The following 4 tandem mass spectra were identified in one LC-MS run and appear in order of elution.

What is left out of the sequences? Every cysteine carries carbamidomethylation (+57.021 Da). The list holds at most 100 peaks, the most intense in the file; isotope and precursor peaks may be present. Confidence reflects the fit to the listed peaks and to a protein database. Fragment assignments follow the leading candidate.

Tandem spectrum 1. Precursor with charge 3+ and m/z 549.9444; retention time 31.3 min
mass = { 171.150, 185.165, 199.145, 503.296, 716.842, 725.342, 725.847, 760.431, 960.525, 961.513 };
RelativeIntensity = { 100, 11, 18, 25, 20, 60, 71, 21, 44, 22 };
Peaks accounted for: y4 = 503.296; y6 = 760.431; y8 = 960.525; y13^2 = 725.342; b2 = 199.145; y13-17^2 = 716.842; a2 = 171.150; y13^2 13C = 725.847
Peptide: VVGSDTEAEKESIQR, 90%
PTMs: none
Matched intensity: 91%
Cleavages seen: 4 of 14
Precursor neutral mass: 1646.811 Da

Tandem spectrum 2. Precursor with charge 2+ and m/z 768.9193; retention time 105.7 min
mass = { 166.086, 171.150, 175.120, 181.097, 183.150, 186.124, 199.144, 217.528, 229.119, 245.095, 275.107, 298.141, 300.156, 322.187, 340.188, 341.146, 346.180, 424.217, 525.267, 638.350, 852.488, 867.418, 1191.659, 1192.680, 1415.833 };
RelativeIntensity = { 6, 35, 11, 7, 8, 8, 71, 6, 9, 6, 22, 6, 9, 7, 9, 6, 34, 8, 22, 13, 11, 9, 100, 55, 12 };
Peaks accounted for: y3 = 424.217; y4 = 525.267; y5 = 638.350; y7 = 852.488; y10 = 1191.659; b2 = 199.144; b3 = 346.180; a2 = 171.150; internal M(+15.99)P = 245.095; internal PLE = 340.188
Peptide: VVM(+15.99)PLETLLTNYK, 99%
PTMs: oxidation on M3
Matched intensity: 63%
Cleavages seen: 6 of 12
Precursor neutral mass: 1535.824 Da

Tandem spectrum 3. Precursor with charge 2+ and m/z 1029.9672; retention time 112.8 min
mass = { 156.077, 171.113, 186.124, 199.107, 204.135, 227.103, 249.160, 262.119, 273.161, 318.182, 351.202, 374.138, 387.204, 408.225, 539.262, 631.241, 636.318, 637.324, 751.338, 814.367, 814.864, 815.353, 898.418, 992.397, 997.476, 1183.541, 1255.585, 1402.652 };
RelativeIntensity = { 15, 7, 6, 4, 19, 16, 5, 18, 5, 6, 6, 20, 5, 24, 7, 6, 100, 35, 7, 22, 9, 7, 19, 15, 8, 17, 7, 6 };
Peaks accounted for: y2 = 204.135; y3 = 351.202; y4 = 408.225; y5 = 539.262; y6 = 636.318; y7 = 751.338; y8 = 898.418; y9 = 997.476; y11 = 1183.541; y15^2 = 814.367; b2 = 171.113; b3 = 318.182; y2-18 = 186.124; internal PE-28 = 199.107; internal PE = 227.103; internal FN = 262.119; internal PEM(+15.99) = 374.138; internal PEM(+15.99)AGE = 631.241; y6 13C = 637.324; y15^2 13C = 814.864
Peptide: VAFNPEM(+15.99)AGEVFDPMGFGK, 99%
PTMs: oxidation on M7
Matched intensity: 85%
Cleavages seen: 12 of 18
Precursor neutral mass: 2057.920 Da

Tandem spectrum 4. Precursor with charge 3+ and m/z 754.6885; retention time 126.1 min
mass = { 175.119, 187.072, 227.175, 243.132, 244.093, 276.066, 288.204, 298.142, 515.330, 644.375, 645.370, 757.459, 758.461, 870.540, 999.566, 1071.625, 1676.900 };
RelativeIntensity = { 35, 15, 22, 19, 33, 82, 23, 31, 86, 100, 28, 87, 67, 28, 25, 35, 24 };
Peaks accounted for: y1 = 175.119; y2 = 288.204; y4 = 515.330; y5 = 644.375; y6 = 757.459; y7 = 870.540; b2 = 276.066; internal AD = 187.072; internal II = 227.175; internal NE = 244.093; y6 13C = 758.461
Peptide: DCIDTANESADAEIIENLLR, 90%
PTMs: only the fixed ones
Matched intensity: 78%
Cleavages seen: 7 of 19
Precursor neutral mass: 2261.044 Da

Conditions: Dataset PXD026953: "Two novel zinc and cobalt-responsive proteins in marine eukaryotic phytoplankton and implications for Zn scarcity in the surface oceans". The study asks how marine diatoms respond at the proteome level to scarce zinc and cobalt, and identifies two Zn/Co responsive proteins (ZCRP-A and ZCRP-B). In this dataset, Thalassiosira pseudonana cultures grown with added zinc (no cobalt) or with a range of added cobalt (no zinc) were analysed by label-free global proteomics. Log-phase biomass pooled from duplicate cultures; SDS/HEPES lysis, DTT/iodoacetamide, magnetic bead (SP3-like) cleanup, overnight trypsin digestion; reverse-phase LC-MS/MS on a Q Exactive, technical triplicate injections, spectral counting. Protease: trypsin. Spectrometer: Q Exactive.